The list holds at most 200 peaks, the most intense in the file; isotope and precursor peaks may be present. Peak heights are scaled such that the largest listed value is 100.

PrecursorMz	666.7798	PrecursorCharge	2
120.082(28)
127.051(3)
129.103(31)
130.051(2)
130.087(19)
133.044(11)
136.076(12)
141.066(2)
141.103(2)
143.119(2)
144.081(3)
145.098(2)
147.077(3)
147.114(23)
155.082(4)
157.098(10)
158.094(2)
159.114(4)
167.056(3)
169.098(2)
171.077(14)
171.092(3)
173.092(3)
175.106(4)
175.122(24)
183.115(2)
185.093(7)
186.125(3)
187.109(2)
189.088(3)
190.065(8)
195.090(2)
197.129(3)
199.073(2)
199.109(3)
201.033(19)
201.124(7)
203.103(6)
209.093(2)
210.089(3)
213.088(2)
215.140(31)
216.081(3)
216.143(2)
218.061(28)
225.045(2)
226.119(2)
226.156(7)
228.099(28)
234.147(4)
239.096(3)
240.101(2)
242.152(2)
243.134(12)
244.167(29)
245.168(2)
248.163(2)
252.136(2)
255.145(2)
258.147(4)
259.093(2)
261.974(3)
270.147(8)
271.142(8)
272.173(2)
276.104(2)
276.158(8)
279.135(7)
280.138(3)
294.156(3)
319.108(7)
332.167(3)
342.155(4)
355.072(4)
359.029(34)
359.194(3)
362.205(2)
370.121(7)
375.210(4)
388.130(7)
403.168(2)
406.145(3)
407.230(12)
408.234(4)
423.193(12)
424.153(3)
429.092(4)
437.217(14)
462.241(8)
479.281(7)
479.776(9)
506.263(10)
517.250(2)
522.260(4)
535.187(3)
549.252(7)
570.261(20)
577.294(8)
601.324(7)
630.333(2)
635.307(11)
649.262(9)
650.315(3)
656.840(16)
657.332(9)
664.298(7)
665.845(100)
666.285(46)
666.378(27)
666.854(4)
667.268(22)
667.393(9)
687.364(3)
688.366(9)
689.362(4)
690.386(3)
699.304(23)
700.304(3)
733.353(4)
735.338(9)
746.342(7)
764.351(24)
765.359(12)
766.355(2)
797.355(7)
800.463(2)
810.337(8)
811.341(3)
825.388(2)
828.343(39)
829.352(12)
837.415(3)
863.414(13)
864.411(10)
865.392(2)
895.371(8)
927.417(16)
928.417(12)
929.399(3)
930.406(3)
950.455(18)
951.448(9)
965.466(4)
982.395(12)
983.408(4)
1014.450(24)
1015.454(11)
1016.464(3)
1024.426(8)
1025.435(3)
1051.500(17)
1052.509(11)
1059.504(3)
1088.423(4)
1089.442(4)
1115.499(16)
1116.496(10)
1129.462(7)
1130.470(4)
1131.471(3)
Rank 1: GC[+57.0215]TSVEEFM[+15.9949]EK
Chance of being right: 99%
Lower-ranked matches: none
Modifications: carbamidomethylation on C2 and oxidation on M9 | Theoretical neutral mass: 1331.5374 Da | Intensity explained: 37% | Observed mass: 1331.545 Da
Assigned peaks: y1 147.11, y2 276.16, y3 423.19, y4 570.26, y5 699.30, y6 828.34, y7 927.42, y8 1014.45, y9 1115.50, b2 218.06, b3 319.11, b4 406.15, y1-H2O 129.10, y1-NH3 130.09, y2-H2O 258.15, y3-CH4SO 359.19, y4-CH4SO 506.26, y5-CH4SO 635.31, y6-CH4SO 764.35, y6-H2O 810.34, y7-CH4SO 863.41, y8-CH4SO 950.46, y9-CH4SO 1051.50, y9-H2O(2+) 549.25, b4-H2O 388.13, a2 190.07, internal-EFM[+15.9949] 424.15, imm(F) 120.08, imm(C(cam)) 133.04, y5+i 700.30, y6-CH4SO+i 765.36, y6-H2O+i 811.34, y6+i 829.35, y7-CH4SO+i 864.41, y7+i 928.42, y8+i 1015.45, y8+2i 1016.46, y9-CH4SO+i 1052.51, y9+i 1116.50

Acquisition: Sample organism: Arabidopsis thaliana. Digestion protease: trypsin. Acquisition instrument: Q Exactive.